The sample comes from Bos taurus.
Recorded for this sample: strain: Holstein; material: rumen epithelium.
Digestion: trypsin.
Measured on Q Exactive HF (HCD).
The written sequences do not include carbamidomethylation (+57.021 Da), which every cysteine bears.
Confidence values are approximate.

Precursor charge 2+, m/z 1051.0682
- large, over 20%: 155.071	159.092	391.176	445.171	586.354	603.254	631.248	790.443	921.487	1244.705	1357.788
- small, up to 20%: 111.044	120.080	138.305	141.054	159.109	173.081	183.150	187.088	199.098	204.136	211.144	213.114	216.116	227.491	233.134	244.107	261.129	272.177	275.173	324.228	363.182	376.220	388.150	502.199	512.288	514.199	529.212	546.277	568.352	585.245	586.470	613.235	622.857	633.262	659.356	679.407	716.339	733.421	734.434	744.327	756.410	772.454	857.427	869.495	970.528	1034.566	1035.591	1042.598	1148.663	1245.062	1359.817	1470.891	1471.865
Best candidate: (pyro)-QEFGWILPLLMGFPLTAGK
Probability: 0.99
Mods: cyclisation to pyroglutamate on the N-terminus
Molecular formula: C103H153N21O24S
Monoisotopic mass: 2100.1118 Da
Mass error: +4.8 ppm
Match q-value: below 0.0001
Protein match: Carboxylic ester hydrolase (BREH1, Q5MYB8)
Species: Bos taurus
Observed mass: 2100.122 Da
Fragment matches: 204.136 -> y2 | 275.173 -> y3 | 376.220 -> y4 | 586.354 -> y6 | 733.421 -> y7 | 790.443 -> y8 | 921.487 -> y9 | 1034.566 -> y10 | 1244.705 -> y12 | 622.857 -> y12^2 | 1357.788 -> y13 | 679.407 -> y13^2 | 1470.891 -> y14 | 388.150 -> b3 | 445.171 -> b4 | 631.248 -> b5 | 744.327 -> b6 | 857.427 -> b7 | 568.352 -> y6-18 | 613.235 -> b5-18 | 603.254 -> a5 | 716.339 -> a6 | 183.150 -> internal LP-28 | 211.144 -> internal LP | 244.107 -> internal GW | 324.228 -> internal ILP | 391.176 -> internal FGW | 512.288 -> internal PLLMG | 659.356 -> internal PLLMGF | 120.080 -> immonium F | 159.092 -> immonium W